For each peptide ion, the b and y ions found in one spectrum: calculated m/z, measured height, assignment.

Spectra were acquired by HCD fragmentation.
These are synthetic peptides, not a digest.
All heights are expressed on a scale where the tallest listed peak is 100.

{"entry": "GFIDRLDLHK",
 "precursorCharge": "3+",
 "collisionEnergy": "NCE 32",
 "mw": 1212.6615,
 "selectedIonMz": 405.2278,
 "mz_array": [147.1128,205.0972,284.1717,391.2376,397.2558,448.7511,505.2931,512.2827,817.4203,896.4948],
 "intensity_array": [45,24,24,16,21,42,100,3,5,3],
 "ann": ["y1","b2","y2","y6²⁺","y3","y7²⁺","y8²⁺","y4","b7","y7"]}

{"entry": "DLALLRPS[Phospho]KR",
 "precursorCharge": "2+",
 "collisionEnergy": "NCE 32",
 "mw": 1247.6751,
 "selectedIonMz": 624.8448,
 "mz_array": [175.1190,229.1183,300.1554,303.2139,413.2395,510.7893,682.4246,723.3661,836.4502,949.5343,1020.5714,1074.5707],
 "intensity_array": [100,36,50,57,17,9,47,9,16,8,9,10],
 "ann": ["y1","b2","b3","y2","b4","y8²⁺","b6","y5","y6","y7","y8","b9"]}

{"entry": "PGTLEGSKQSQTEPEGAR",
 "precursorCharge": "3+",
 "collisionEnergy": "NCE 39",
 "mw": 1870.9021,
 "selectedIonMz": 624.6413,
 "mz_array": [155.0815,175.1190,246.1561,256.1292,265.1401,303.1775,369.2133,432.2201,493.2511,498.2558,529.2729,555.2773,615.8073,642.3093,658.3155,659.3233,687.8340,752.3553,759.3632,770.4043,808.8973,859.4212,887.4218,887.9319,974.4537,1102.5123,1230.6073,1317.6393,1374.6608,1503.7034],
 "intensity_array": [34,16,1,38,6,29,5,7,2,5,100,2,5,3,17,7,4,5,37,4,3,2,15,5,46,22,4,2,6,3],
 "ann": ["b2","y1","y2","b3","y5²⁺","y3","b4","y4","b10²⁺","b5","y5","b6","y11²⁺","b7","y6","y12²⁺","y13²⁺","y14²⁺","y7","b8","y15²⁺","y16²⁺","y8","y17²⁺","y9","y10","y11","y12","y13","y14"]}

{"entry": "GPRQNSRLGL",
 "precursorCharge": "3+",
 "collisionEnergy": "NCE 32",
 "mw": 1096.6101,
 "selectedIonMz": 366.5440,
 "mz_array": [132.1019,155.0815,156.0949,189.1234,302.2074,311.1826,398.7123,439.2412,455.2543,458.3085,472.2752,483.7650,520.8016,545.3406,553.2841,640.3162,659.3835,787.4421],
 "intensity_array": [59,7,2,34,8,32,86,31,30,37,55,53,22,100,15,16,25,4],
 "ann": ["y1","b2","b3²⁺","y2","y3","b3","b7²⁺","b4","b8²⁺","y4","y8²⁺","b9²⁺","y9²⁺","y5","b5","b6","y6","y7"]}